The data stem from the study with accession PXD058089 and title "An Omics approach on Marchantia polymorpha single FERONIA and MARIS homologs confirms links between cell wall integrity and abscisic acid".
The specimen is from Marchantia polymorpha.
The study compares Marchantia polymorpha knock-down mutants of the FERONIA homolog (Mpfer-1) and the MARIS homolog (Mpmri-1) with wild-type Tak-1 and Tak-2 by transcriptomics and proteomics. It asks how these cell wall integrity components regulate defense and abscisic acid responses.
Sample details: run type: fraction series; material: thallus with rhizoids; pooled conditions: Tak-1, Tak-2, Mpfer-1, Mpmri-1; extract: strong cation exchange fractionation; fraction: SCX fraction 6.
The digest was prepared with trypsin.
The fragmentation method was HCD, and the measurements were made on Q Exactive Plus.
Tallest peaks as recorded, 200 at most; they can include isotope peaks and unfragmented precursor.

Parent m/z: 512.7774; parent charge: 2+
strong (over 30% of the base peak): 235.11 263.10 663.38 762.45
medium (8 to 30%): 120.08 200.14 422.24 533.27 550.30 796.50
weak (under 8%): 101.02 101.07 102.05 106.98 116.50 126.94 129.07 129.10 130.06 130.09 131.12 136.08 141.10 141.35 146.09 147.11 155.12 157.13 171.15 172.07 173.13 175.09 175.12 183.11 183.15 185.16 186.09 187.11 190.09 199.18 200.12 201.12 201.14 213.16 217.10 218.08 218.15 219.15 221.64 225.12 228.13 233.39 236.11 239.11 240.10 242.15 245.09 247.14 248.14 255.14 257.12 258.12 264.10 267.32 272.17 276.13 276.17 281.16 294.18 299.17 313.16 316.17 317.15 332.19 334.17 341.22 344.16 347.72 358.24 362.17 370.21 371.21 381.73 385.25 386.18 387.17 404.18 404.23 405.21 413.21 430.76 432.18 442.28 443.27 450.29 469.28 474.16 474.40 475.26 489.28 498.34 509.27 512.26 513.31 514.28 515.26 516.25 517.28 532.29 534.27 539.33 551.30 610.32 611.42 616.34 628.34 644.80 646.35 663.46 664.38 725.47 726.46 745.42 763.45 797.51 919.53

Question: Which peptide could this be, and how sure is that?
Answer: DFVLQQFK - confident

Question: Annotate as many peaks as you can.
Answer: 101.07 = imm. Q, 120.08 = imm. F, 129.10 = y1-H2O, 130.09 = y1-NH3, 147.11 = y1, 185.16 = VL-CO internal, 213.16 = VL internal, 219.15 = FV-CO internal, 235.11 = a2, 236.11 = a2 M+1, 242.15 = LQ internal, 245.09 = b2-H2O, 247.14 = FV internal, 248.14 = QF-CO internal, 257.12 = QQ internal, 258.12 = QQ internal M+1, 263.10 = b2, 264.10 = b2 M+1, 276.13 = QF internal, 276.17 = y2-H2O, 294.18 = y2, 332.19 = y5^2+, 334.17 = a3, 341.22 = VLQ internal, 344.16 = b3-H2O, 362.17 = b3, 370.21 = LQQ internal, 371.21 = LQQ internal M+1, 381.73 = y6^2+, 405.21 = y3-NH3, 422.24 = y3, 469.28 = VLQQ internal, 475.26 = b4, 517.28 = LQQF internal, 532.29 = y4-H2O, 533.27 = y4-NH3, 534.27 = y4-NH3 M+1, 550.30 = y4, 551.30 = y4 M+1, 646.35 = y5-NH3, 663.38 = y5, 664.38 = y5 M+1, 745.42 = y6-NH3, 762.45 = y6, 763.45 = y6 M+1

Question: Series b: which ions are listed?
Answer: b2, b3 and b4.

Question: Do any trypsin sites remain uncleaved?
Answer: None present.

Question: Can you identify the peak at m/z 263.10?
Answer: m/z 263.10: b2, the first 2 residues (DF), charge 1+.